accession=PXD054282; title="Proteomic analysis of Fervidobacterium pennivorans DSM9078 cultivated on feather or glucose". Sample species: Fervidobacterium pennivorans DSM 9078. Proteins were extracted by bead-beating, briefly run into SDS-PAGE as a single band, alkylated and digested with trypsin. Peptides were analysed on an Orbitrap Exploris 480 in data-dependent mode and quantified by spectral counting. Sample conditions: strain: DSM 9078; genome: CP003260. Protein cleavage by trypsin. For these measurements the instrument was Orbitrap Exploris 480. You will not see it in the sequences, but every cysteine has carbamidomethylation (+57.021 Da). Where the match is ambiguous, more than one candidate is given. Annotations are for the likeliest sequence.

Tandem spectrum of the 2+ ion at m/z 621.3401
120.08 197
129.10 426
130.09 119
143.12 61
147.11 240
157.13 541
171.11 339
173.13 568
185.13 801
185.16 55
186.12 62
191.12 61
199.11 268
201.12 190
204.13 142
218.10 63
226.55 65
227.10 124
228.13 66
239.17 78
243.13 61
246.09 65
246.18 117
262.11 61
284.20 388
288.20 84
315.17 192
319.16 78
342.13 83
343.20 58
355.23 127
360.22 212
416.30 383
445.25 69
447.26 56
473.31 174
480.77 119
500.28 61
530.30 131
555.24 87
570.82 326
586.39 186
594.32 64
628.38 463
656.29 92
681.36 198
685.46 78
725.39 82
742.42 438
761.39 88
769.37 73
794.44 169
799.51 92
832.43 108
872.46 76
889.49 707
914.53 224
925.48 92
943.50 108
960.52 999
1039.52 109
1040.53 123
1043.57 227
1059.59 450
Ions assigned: y1-H2O 129.10, y1-NH3 130.09, y1 147.11, a2 171.11, b2 199.11, y2 246.18, int(PED) 342.13, y3-NH3 343.20, y3 360.22, y4 473.31, y10 2+ 570.82, y5 586.39, b6 656.29, y6 685.46, b7 769.37, y7 799.51, y8 914.53, y9 1043.57
Leading candidate: TPEDNVIINVK
Chance of being right: 99%
Modifications: none | Monoisotopic mass: 1240.6663 Da | Share of listed intensity explained: 26% | Bonds covered: 10 of 10 | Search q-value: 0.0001 | Protein match: Asp23/Gls24 family envelope stress response protein (Ferpe_0333, H9UAD1) | Organism: Fervidobacterium pennivorans | Precursor neutral mass: 1240.666 Da | Residues whose order the peaks leave open: none